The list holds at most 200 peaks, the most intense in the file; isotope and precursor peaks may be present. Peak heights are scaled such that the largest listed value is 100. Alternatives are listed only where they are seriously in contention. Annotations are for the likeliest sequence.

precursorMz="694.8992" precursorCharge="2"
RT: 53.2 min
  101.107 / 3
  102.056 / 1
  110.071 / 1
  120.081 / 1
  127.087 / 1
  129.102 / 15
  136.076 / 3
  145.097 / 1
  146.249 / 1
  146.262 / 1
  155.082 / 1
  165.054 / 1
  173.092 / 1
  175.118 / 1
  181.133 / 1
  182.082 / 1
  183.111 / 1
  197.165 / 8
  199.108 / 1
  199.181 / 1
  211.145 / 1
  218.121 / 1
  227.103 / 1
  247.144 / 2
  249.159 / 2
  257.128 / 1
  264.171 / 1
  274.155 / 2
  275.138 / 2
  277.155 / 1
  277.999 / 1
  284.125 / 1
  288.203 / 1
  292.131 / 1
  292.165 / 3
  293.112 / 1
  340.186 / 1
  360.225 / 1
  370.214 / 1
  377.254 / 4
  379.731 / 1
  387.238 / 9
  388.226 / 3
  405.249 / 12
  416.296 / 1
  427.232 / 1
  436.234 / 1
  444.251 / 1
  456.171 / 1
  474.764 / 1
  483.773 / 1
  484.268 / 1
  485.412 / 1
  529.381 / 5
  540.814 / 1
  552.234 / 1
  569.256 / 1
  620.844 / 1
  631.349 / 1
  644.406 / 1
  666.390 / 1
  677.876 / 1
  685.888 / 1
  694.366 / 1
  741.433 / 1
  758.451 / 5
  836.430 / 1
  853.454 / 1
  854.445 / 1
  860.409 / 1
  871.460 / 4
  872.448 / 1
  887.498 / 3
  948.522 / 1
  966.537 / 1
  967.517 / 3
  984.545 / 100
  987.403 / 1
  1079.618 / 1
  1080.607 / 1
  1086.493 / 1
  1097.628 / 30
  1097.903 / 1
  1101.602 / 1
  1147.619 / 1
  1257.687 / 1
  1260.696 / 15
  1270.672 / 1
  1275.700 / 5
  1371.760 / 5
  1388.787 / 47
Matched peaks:
mz,ion
101.107,a1
102.056,immonium E
136.076,immonium Y
199.108,int PE-CO
211.145,int LP
227.103,int PE
249.159,int YL-CO
264.171,a2
274.155,b2-H2O
275.138,b2-NH3
277.155,int YL
288.203,y2
292.165,b2
340.186,int LPE
377.254,a3
379.731,y6(2+)
387.238,b3-H2O
388.226,b3-NH3
405.249,b3
416.296,y3
444.251,y7(2+)
456.171,int PEND
483.773,y8-H2O(2+)
484.268,y8-NH3(2+)
529.381,y4
569.256,int PENDL
620.844,b10-NH3(2+)
631.349,b5
644.406,y5
685.888,precursor-H2O(2+)
758.451,y6
860.409,b7
887.498,y7
966.537,y8-H2O
967.517,y8-NH3
984.545,y8
1079.618,y9-H2O
1080.607,y9-NH3
1097.628,y9
1101.602,b9
1257.687,b10
1260.696,y10
1388.787,precursor
Best candidate: KYLPENDLKRL
Estimated probability: 0.99
Calculated mass: 1387.7823 Da; Mass error: +1.1 ppm; Bond coverage: 10 of 10; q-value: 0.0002; Protein's organism: Homo sapiens; Order not shown by the fragments: none

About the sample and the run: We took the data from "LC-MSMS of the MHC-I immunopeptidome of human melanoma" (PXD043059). Organism: Homo sapiens. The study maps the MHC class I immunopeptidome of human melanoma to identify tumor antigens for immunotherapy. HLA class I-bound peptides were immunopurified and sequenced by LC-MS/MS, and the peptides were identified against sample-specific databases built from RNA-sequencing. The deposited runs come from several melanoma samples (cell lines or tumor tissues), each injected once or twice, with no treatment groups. The sample: extract: MHC class I immunoprecipitated peptides. The analysis was done without digesting the sample with a protease. Note that the instrument was orbitrap.